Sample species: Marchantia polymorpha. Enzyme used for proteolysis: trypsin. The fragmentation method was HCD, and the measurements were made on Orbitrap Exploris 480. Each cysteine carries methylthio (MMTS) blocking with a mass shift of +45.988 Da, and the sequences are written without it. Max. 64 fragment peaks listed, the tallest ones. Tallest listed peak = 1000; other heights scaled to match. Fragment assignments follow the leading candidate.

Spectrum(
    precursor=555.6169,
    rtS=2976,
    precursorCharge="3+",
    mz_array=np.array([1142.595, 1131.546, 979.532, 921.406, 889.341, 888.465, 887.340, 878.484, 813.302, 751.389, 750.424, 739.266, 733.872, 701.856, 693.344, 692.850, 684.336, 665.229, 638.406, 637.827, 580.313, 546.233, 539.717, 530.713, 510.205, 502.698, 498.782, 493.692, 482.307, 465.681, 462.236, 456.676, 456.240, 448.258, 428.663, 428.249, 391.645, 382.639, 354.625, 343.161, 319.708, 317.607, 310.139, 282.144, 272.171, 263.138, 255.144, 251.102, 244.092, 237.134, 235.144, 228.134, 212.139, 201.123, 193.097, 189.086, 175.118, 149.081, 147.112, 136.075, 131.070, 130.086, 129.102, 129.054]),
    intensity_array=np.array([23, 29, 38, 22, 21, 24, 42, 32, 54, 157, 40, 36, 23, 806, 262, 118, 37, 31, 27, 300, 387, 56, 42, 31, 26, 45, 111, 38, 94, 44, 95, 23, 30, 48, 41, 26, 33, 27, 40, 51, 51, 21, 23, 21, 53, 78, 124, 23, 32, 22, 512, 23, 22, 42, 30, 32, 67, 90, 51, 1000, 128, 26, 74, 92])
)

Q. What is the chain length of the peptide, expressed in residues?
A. Peptide length = 13 residues.

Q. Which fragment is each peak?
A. 175.118: y1+ +R | 272.171: y2+ +P | 482.307: y4+ +PI | 638.406: y5+ +R | 319.708: y5++ | 448.258: y7++ +QE | 498.782: y8++ +T | 580.313: y9++ +Y | 637.827: y10++ +D | 701.856: y11++ +Q | 751.389: y12++ +V | 263.138: b2+ +YV | 255.144: y2-NH3+ | 750.424: y6-NH3+ | 878.484: y7-NH3+ | 979.532: y8-NH3+ | 1142.595: y9-NH3+ | 692.850: y11-H2O++ | 693.344: y11-NH3++ | 235.144: a2+ | 228.134: internal VQ | 244.092: internal QD | 343.161: internal VQD | 136.075: Y immonium

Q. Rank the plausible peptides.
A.
1. YVQDYTQERPIPR	very strong, 99%